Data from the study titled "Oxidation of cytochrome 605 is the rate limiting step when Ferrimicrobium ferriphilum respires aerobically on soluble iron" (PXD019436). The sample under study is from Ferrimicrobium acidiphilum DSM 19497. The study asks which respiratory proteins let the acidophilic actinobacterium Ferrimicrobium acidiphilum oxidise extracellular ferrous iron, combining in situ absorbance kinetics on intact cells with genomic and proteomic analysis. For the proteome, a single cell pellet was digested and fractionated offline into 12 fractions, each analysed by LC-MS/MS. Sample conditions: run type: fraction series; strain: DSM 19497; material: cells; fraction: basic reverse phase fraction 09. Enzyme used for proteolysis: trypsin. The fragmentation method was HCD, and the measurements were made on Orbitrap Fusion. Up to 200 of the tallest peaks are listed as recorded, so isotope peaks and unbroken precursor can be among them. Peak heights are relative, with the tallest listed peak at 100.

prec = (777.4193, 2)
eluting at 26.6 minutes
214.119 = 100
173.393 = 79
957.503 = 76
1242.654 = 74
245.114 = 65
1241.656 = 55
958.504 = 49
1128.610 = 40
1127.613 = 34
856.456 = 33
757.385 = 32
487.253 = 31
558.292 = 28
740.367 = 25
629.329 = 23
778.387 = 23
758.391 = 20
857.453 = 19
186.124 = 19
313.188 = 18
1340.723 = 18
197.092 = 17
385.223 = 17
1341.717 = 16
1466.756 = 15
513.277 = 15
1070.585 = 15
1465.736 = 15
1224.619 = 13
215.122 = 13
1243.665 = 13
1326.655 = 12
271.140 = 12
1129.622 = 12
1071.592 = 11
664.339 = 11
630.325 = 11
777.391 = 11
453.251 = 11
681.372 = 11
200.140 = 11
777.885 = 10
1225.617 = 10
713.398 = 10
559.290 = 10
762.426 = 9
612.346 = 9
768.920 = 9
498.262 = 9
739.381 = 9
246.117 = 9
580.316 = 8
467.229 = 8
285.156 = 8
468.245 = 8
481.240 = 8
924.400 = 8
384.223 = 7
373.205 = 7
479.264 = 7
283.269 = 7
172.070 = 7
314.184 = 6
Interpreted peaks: {"245.114": "y2", "373.205": "y3", "487.253": "y5", "558.292": "y6", "629.329": "y7", "757.385": "y8", "856.456": "y9", "957.503": "y10", "1070.585": "y11", "1127.613": "y12", "1241.656": "y13", "1340.723": "y14", "214.119": "b2", "313.188": "b3", "739.381": "y8-H2O", "740.367": "y8-NH3", "1224.619": "y13-NH3", "197.092": "b2-NH3", "467.229": "b5-NH3", "580.316": "b6-NH3", "186.124": "a2", "271.140": "internal VNG", "285.156": "internal NGL", "314.184": "internal AGGK", "384.223": "internal VNGL", "215.122": "b2 isotope", "246.117": "y2 isotope", "559.290": "y6 isotope", "758.391": "y8 isotope", "857.453": "y9 isotope", "958.504": "y10 isotope", "1071.592": "y11 isotope", "1128.610": "y12 isotope", "1129.622": "y12 2nd isotope", "1225.617": "y13-NH3 isotope", "1242.654": "y13 isotope", "1243.665": "y13 2nd isotope", "1341.717": "y14 isotope"}
First choice: VNVNGLTVQAAGGKPE
Confidence in the match: confident
Alternative assignments: -
Chemical formula: C66H112N20O23; Backbone bonds with an ion: 12 of 15; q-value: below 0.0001; Taxon: Ferrimicrobium acidiphilum; Neutral mass: 1552.824 Da; Specificity: one end was not made by the enzyme; Order taken from the database: V1-N2, P15-E16